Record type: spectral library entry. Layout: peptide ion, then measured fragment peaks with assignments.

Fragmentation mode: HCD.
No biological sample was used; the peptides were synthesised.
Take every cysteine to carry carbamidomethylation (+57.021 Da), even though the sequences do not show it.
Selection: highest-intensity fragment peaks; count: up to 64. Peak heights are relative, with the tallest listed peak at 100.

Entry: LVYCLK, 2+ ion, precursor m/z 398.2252
110.071 [3],
120.081 [13],
129.102 [40] y1-H2O+,
130.087 [14] y1-NH3+,
133.043 [25] Imm-C(cam),
136.076 [60] Imm-Y,
147.113 [33] y1+,
155.081 [2],
155.117 [2],
158.092 [2],
175.119 [7],
181.097 [52],
183.112 [3],
183.148 [2],
185.165 [100] a2+,
192.101 [2],
197.165 [2],
201.101 [1],
207.112 [8],
213.160 [9] b2+,
228.118 [2],
229.100 [2],
233.092 [13],
233.163 [1],
235.144 [16] int. VY-CO,
242.187 [9] y2-H2O+,
243.170 [2] y2-NH3+,
246.127 [40] int. CL-CO,
253.094 [2],
253.166 [2],
260.197 [59] y2+,
263.139 [14] int. VY,
274.122 [12] int. CL,
279.134 [2],
280.164 [2],
285.192 [2],
296.106 [15] int. YC-CO,
307.074 [16],
313.187 [3],
318.181 [2],
321.210 [2],
324.101 [69] int. YC,
329.219 [2],
332.161 [14],
346.177 [16],
349.172 [1],
395.172 [3],
402.217 [4] y3-H2O+,
402.289 [2],
403.201 [6] y3-NH3+,
417.303 [1],
420.227 [59] y3+,
423.169 [24] int. VYC,
431.271 [3],
437.186 [6] int. YCL,
445.242 [2],
492.280 [3],
503.339 [2],
530.382 [2],
544.362 [2],
548.256 [2],
583.291 [50] y4+,
631.436 [2],
682.359 [14] y5+
How sure: secure, 99%

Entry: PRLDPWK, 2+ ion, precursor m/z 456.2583
129.102 [7] y1-H2O+,
130.087 [6] y1-NH3+,
147.113 [13] y1+,
159.092 [5] Imm-W,
254.161 [2] b2+,
256.144 [5] int. PW-CO,
284.139 [15] int. PW,
290.166 [1] b5++,
333.192 [7] y2+,
369.208 [9],
383.206 [2] b6++,
410.287 [3],
412.235 [2] y3-H2O+,
430.245 [61] y3+,
447.256 [1] precursor-H2O++,
447.748 [3] precursor-NH3++,
465.246 [3] b4-NH3+,
482.272 [100] b4+,
579.325 [7] b5+,
737.409 [5] a6+,
765.405 [14] b6+,
783.415 [2]
How sure: probable, 95%